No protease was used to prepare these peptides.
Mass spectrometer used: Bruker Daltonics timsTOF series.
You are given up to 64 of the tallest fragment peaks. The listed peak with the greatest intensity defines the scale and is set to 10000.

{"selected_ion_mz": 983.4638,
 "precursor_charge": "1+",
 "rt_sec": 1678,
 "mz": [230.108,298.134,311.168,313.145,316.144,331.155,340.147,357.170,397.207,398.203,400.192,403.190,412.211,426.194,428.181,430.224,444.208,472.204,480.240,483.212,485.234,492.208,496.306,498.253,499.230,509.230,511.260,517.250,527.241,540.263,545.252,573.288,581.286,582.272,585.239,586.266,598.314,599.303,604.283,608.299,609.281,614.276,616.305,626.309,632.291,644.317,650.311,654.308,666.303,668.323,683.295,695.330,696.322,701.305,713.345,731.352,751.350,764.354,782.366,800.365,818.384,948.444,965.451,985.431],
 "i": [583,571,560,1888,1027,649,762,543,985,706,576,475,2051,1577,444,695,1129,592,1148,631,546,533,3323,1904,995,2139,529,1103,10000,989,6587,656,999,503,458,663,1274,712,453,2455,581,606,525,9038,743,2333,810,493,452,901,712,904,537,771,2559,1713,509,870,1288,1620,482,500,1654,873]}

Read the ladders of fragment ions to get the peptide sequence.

The neutral mass is 982.457 Da for the 1+ precursor at m/z 983.4638.

y ions in order from the C-terminus, measured from water plus a proton (19.018):
y ion 340.147: +321.129 = unidentified residues
y ion 540.263: +200.116 = a gap consistent with L/I + S, or T + V
y ion 668.323: +128.060 = Q
Gap between the last y ion and the whole peptide (MH+): 315.14 = a gap consistent with E + W

b fragments, read from the N-terminus, starting with one proton (1.007):
b ion 316.144: +315.137 = a gap consistent with E + W
b ion 444.208: +128.064 = Q
b ion 545.252: +101.044 = T
b ion 644.317: +99.065 = V
b ion 731.352: +87.035 = S
b ion 818.384: +87.032 = S
The gap from the last b ion to the whole peptide (MH+, less water) is 147.07, which corresponds to F

Combined: <315.137>QTVSSF. These steps give only the mass of each gap.

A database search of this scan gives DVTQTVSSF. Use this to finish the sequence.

315.137 Da is DVT, whose residues add up to 315.143.
The whole peptide comes to 982.461 Da, against 982.457 measured.

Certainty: 0.99
Fragment assignments:
| m/z | ion |
|---|---|
| 527.241 | b5-H2O |
| 626.309 | b6-H2O |
| 545.252 | b5 |
| 713.345 | b7-H2O |
| 644.317 | b6 |
| 313.145 | int. TQT-H2O |
| 731.352 | b7 |
| 965.451 | precursor-H2O |
| 800.365 | b8-H2O |
| 426.194 | b4-H2O |
| 444.208 | b4 |
| 517.250 | a5 |
| 316.144 | b3 |
| 540.263 | y5 |
| 668.323 | y6 |
| 650.311 | y6-H2O |
| 340.147 | y3 |
| 430.224 | int. VTQT |
| 331.155 | int. TQT |
| 230.108 | int. TQ |
| 751.350 | y7-H2O |
| 818.384 | b8 |